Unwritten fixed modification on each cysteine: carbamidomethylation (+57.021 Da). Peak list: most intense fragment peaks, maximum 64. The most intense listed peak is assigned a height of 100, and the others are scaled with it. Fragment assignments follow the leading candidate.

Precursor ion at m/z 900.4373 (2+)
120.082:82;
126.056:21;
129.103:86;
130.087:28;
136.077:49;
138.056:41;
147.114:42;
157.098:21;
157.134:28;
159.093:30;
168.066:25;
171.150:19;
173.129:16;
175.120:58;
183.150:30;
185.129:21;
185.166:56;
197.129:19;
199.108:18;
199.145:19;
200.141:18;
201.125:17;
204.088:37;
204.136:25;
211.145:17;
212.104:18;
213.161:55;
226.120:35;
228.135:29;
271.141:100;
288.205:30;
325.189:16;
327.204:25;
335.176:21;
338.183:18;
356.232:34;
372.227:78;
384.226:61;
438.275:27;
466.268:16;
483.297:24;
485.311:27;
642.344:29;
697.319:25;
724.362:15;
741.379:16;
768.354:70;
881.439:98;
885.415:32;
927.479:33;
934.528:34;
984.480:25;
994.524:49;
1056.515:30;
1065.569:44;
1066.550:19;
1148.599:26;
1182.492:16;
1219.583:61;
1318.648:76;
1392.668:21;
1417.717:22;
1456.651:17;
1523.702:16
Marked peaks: y1 +R at 175.12; y2 +Y at 338.18; y5 +TEE at 697.32; y6 +A at 768.35; y7 +I at 881.44; y8 +I at 994.52; y9 +A at 1065.57; y12 +DEM[Oxidation] at 1456.65; b2 +VL at 213.16; y10-64 at 1148.60; y12-64 at 1392.67; y13-64 at 1523.70; a2 at 185.17; imm. Y at 136.08
Candidates, best first:
* VLMDEM[Oxidation]AIIATEEYR: 98%
PTMs: oxidation on M6; Monoisotopic mass: 1798.8481 Da; Precursor error: +6.6 ppm; Bond coverage: 9 of 14; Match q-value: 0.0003

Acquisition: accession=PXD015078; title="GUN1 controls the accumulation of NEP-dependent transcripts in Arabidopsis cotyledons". The sample material stems from Arabidopsis thaliana. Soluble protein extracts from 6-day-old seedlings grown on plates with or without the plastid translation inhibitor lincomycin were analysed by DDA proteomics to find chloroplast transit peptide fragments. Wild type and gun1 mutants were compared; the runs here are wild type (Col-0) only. Conditions of this sample: strain: Col-0; genotype: wild type; material: seedlings (cotyledons); treatment: none (no lincomycin); time: 6 days after sowing; extract: soluble protein fraction. The enzyme used for digestion was trypsin. For these measurements the instrument was Q Exactive.